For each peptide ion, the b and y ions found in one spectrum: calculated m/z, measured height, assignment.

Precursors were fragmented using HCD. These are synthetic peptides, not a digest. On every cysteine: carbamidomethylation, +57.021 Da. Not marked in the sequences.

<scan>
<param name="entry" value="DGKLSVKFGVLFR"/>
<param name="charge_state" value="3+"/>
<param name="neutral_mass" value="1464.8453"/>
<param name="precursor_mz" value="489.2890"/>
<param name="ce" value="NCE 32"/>
<mass>173.056 175.119 267.674 301.151 322.187 364.719 369.719 414.235 433.766 435.271 438.253 466.764 483.300 501.267 526.816 534.340 583.358 591.361 600.335 647.406 675.916 728.430 738.430 866.525</mass>
<y>3 13 1 11 12 2 8 18 26 38 11 4 10 12 26 19 43 100 20 5 3 6 79 10</y>
<annotation>"b2" "y1" "y4++" "b3" "y2" "b7++" "y6++" "b4" "y7++" "y3" "b8++" "b9++" "y8++" "b5" "y9++" "y4" "y10++" "y5" "b6" "y11++" "y12++" "b7" "y6" "y7"</annotation>
</scan>

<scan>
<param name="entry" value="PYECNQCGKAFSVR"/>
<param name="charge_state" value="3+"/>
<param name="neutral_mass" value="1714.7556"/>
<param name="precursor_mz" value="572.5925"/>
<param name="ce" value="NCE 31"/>
<mass>175.119 261.123 274.187 354.214 361.219 382.724 390.166 462.740 508.288 526.769 550.197 579.325 583.790 604.745 663.806 707.420 728.327 764.441 809.859 924.472 1052.531 1166.573</mass>
<y>28 31 4 3 23 3 13 8 31 6 4 64 18 3 61 9 100 29 98 22 7 6</y>
<annotation>"y1" "b2" "y2" "y6++" "y3" "y7++" "b3" "y8++" "y4" "y9++" "b4" "y5" "y10++" "b10++" "y11++" "y6" "y12++" "y7" "y13++" "y8" "y9" "y10"</annotation>
</scan>

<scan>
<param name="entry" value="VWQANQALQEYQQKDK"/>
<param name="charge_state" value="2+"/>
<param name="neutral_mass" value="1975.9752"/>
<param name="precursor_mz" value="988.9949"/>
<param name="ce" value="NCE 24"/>
<mass>147.113 262.140 286.155 390.235 414.214 485.251 518.293 599.294 646.352 727.352 746.873 782.392 798.389 809.415 846.421 911.473 915.942 938.458 939.461 1039.532 1066.516 1168.575 1179.600 1250.638 1331.638 1378.696 1459.696 1492.739 1563.776 1587.755 1691.835 1715.850</mass>
<y>6 20 35 20 38 21 17 14 20 20 12 33 21 30 100 14 21 30 44 12 41 12 41 47 6 20 3 33 35 5 11 3</y>
<annotation>"y1" "y2" "b2" "y3" "b3" "b4" "y4" "b5" "y5" "b6" "y12++" "y13++" "b7" "y6" "y14++" "b8" "b15++" "y7" "y15++" "b9" "y8" "b10" "y9" "y10" "b11" "y11" "b12" "y12" "y13" "b13" "y14" "b14"</annotation>
</scan>

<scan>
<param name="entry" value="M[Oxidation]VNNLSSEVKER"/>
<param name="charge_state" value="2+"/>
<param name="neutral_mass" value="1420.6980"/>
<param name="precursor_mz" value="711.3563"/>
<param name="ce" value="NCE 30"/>
<mass>175.119 247.111 304.162 361.154 432.257 475.197 531.325 588.304 637.839 660.367 675.313 747.400 834.432 947.516 1061.559 1175.601 1274.670</mass>
<y>17 35 12 10 14 13 9 50 7 9 6 24 100 34 35 73 4</y>
<annotation>"y1" "b2" "y2" "b3" "y3" "b4" "y4" "y10++" "y11++" "y5" "b6" "y6" "y7" "y8" "y9" "y10" "y11"</annotation>
</scan>

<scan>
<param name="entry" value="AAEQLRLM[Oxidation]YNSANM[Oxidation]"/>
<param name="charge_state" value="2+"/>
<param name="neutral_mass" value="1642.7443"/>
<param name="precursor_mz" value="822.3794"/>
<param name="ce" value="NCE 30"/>
<mass>143.081 166.053 272.124 280.096 351.133 400.183 438.165 552.208 603.800 647.316 669.368 715.272 782.452 929.487 1092.551 1131.492 1206.594 1293.626 1364.663 1478.706</mass>
<y>11 48 8 100 10 8 13 4 5 14 24 6 14 38 23 7 24 13 31 9</y>
<annotation>"b2" "y1" "b3" "y2" "y3" "b4" "y4" "y5" "b10++" "b11++" "b6" "y6" "b7" "b8" "b9" "y9" "b10" "b11" "b12" "b13"</annotation>
</scan>